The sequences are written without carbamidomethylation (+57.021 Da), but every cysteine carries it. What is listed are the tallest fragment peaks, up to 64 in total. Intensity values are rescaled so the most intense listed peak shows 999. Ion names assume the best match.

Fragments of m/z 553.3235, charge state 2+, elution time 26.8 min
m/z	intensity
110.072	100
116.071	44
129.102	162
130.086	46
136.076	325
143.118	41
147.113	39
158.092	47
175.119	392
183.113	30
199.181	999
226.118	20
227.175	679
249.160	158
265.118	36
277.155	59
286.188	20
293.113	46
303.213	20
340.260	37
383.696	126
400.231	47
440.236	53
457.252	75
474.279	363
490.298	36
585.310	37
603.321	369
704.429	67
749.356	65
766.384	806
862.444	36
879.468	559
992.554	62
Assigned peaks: y1+ +R 175.119, y2+ +K 303.213, y4+ +GN 474.279, y5+ +E 603.321, y6+ +Y 766.384, y6++ 383.696, y7+ +I 879.468, y7++ 440.236, y8+ +L 992.554, b2+ +LL 227.175, b3+ +I 340.260, y1-NH3+ 158.092, y2-NH3+ 286.188, y3-NH3+ 400.231, y4-NH3+ 457.252, y5-H2O+ 585.310, y6-NH3+ 749.356, y7-NH3+ 862.444, a2+ 199.181, internal IY-CO 249.160, internal YE-CO 265.118, internal IY 277.155, internal YE 293.113, imm Y 136.076
Peptide matches:
  LLIYEGNKR (prob. 99%)
PTMs: none; Calculated monoisotopic mass: 1104.6291 Da; Explained intensity: 90%; Backbone bonds with an ion: 7 of 8

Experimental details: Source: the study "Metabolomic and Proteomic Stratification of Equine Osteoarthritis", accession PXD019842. Source species: Equus caballus. The sample: material: synovial fluid; extract: native (no depletion). Digestion was done with trypsin. The measurements were made on Q Exactive.